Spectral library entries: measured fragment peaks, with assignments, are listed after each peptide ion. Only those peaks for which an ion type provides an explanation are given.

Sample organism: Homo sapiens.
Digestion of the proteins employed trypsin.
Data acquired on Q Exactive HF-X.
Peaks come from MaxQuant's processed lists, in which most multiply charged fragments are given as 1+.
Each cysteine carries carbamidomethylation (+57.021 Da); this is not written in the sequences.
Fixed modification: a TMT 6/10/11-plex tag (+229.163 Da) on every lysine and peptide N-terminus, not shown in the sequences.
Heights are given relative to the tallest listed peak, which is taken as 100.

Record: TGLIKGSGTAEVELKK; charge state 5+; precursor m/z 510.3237
102.05	21	E immonium
230.17	85	tag ion
376.28	72	y1
473.33	11	a3
501.32	37	b3
733.53	26	y2
846.62	52	y3
957.65	11	y4-H2O
971.67	49	b5
975.66	100	y4
1028.69	38	b6
1074.73	86	y5
1087.72	10	a7
1115.72	23	b7
1185.76	22	y6-H2O
1203.77	49	y6
1245.79	24	a9
1273.80	63	b9
1316.84	11	a10
1344.83	25	b10
1445.88	11	a11
1455.86	11	b11-H2O
1473.87	43	b11
Estimated confidence: 0.99